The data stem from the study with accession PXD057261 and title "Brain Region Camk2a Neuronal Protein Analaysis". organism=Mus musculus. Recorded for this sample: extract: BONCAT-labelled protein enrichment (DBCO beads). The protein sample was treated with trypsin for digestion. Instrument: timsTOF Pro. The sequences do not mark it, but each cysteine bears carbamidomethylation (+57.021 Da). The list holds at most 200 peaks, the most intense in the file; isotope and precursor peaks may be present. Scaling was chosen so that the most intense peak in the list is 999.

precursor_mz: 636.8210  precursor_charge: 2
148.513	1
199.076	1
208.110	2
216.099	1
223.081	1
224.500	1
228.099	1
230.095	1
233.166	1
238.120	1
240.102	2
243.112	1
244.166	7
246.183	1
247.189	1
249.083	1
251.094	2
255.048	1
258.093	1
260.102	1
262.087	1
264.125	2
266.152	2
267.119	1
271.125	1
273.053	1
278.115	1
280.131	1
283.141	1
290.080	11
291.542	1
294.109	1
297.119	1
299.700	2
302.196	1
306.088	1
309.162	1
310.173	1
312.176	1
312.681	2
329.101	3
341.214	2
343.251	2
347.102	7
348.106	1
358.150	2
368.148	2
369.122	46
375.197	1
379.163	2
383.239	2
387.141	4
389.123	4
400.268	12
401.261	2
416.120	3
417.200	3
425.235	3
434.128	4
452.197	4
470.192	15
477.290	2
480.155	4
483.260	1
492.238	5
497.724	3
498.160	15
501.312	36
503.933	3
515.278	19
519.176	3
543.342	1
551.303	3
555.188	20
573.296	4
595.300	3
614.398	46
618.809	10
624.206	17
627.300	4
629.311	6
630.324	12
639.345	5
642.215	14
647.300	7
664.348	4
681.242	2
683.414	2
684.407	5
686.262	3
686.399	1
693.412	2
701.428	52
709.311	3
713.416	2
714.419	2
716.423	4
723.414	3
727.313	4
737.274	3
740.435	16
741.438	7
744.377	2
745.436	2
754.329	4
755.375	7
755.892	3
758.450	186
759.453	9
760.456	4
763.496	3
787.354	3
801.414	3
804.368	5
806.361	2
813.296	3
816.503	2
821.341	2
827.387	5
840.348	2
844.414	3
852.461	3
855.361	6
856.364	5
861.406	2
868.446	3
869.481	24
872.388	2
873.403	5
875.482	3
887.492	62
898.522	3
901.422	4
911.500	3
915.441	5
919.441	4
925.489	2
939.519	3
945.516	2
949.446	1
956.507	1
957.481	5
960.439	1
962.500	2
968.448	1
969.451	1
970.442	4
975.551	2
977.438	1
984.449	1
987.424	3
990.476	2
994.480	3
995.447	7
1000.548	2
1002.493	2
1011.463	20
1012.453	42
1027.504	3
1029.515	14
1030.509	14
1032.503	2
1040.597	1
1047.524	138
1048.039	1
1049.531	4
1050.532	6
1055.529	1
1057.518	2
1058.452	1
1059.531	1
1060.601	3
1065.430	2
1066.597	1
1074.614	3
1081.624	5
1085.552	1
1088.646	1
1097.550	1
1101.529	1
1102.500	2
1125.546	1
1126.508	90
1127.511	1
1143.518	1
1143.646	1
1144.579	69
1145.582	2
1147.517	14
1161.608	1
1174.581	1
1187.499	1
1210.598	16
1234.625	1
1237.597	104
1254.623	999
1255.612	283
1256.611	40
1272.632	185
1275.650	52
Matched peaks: {"244.166": "y_2 +PK", "400.268": "y_3 +R", "501.312": "y_4 +T", "614.398": "y_5 +L", "701.428": "y_6 +S", "758.450": "y_7 +G", "887.492": "y_8 +E", "1047.524": "y_9 +C", "1144.579": "y_10 +P", "383.239": "y_3-NH3", "683.414": "y_6-H2O", "684.407": "y_6-NH3", "740.435": "y_7-H2O", "869.481": "y_8-H2O", "1029.515": "y_9-H2O", "208.110": "b_2-H2O", "369.122": "b_3-NH3", "498.160": "b_4-NH3", "555.188": "b_5-NH3", "642.215": "b_6-NH3", "855.361": "b_8-H2O", "1011.463": "b_9-H2O", "1012.453": "b_9-NH3", "358.150": "a_3", "1272.632": "p", "347.102": "CEG internal", "348.106": "CEG internal M+1", "741.438": "y_7-H2O M+1", "759.453": "y_7 M+1", "760.456": "y_7 M+2", "856.364": "b_8-H2O M+1", "1145.582": "y_10 M+1"}
Match: QPCEGSLTRPK (prob. 0.99)
Modifications: only the fixed ones
Elemental formula: C52H89N17O18S
Error: -1.4 ppm
Intensity explained: 34%
Cleavages seen: 9 of 10
Species: Mus musculus
Cleavage: one end was not made by the enzyme
Residues whose order the peaks leave open: P10-K11